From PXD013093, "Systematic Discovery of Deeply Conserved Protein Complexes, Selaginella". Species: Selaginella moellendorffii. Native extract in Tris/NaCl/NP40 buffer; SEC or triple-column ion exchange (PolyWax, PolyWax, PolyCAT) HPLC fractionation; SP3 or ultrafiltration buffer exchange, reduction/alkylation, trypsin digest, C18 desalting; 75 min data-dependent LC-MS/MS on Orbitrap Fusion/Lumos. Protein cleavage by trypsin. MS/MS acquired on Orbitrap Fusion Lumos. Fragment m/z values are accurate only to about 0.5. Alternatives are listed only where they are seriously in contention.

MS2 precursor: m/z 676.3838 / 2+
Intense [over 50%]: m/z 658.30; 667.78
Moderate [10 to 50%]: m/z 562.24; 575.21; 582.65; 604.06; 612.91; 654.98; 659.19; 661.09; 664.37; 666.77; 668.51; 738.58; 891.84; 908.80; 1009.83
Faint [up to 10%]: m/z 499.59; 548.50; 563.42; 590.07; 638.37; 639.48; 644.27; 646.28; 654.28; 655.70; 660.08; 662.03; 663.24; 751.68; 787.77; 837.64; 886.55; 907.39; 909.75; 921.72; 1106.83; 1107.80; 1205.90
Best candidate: NDLTAVHEILVK (confidence 99%)
Modifications: none | Calculated mass: 1350.7507 Da | Cleavages seen: 8 of 11 | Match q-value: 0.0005 | Source protein: non-specific serine/threonine protein kinase (SELMODRAFT_103506, D8RWQ7) | Protein positions: 313-324 | Observed mass: 1350.753 Da | Residues the ladder does not order: N1-D2, E8-L10
Peak annotations: y6 738.58, y7 837.64, y8 908.80, y9 1009.83, y10^2+ 562.24, b7 751.68, b10 1106.83, b11 1205.90, parent-H2O^2+ 667.78, y8 13C 909.75